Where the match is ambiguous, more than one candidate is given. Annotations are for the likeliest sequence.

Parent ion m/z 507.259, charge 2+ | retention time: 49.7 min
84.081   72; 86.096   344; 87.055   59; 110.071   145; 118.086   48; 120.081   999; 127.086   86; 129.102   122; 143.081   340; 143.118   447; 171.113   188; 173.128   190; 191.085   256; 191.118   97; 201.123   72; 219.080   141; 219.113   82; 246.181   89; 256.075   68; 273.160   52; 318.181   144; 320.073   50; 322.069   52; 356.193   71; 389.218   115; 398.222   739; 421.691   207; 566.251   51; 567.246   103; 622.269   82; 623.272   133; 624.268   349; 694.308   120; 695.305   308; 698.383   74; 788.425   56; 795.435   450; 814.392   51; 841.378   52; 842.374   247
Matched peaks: y3 = 356.19, y6 = 698.38, y7 = 795.44, y7²⁺ = 398.22, b2 = 219.08, y2-H2O = 201.12, y7-H2O²⁺ = 389.22, a2 = 191.09, imm(L/I) = 86.10, imm(H) = 110.07
Suggested sequence: SMPTQLHSL (confidence 90%)
Modifications: none
Theoretical neutral mass: 1012.5012 Da
Matched intensity: 33%
Bond coverage: 3 of 8
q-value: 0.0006
Protein: GDNF-inducible zinc finger protein 1 (GZF1, Q9H116)
Residues: 699-707
Species: Homo sapiens
Stretches of unproven order: S1-M2, T4-L6, H7-L9

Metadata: Sample from Homo sapiens. Experimental condition: run type: fraction series; strain: SK-N-MC expressing HLA-A*02:01; material: cells; health: Ewing sarcoma; treatment: interferon gamma; dose: 100 IU/mL; time: 24 h; extract: HLA class I peptides (bb7.2 immunoprecipitation); fraction: 8. Protease treatment was omitted before the peptides were measured. Instrument used: Orbitrap Fusion. Fragmentation used: HCD.